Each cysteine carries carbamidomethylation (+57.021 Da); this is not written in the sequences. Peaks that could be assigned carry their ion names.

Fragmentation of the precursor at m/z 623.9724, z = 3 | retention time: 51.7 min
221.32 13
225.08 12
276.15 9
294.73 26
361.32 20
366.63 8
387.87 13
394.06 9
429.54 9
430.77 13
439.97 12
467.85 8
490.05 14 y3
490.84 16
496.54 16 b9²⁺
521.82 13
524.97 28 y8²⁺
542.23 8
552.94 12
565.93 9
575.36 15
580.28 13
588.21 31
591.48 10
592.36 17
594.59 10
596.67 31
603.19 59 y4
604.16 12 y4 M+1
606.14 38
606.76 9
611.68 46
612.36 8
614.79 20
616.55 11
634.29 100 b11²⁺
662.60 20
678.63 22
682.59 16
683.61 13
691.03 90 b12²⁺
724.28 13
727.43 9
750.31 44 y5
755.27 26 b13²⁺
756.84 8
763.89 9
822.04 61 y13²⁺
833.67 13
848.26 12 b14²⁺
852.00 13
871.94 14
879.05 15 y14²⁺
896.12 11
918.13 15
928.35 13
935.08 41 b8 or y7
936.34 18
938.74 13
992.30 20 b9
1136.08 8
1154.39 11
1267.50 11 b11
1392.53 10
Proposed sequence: LNFM(+15.99)GNEIGQFLEWR
Reliability: 99%
Elemental formula: C85H124N22O24S; Error: +4.0 ppm; Cleavages seen: 9 of 14; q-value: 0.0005; Precursor neutral mass: 1868.895 Da

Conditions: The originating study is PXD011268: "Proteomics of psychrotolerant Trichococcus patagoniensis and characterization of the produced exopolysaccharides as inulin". This sample is of Trichococcus patagoniensis origin. Sample conditions: strain: DSM 18806T; material: cells; treatment: growth at 30 °C; extract: French press lysate, in-gel tryptic digest; fraction: gel slice a. The peptides come from proteins digested with trypsin. Acquisition: CID on LTQ Orbitrap. Fragment tolerance: 0.5 m/z.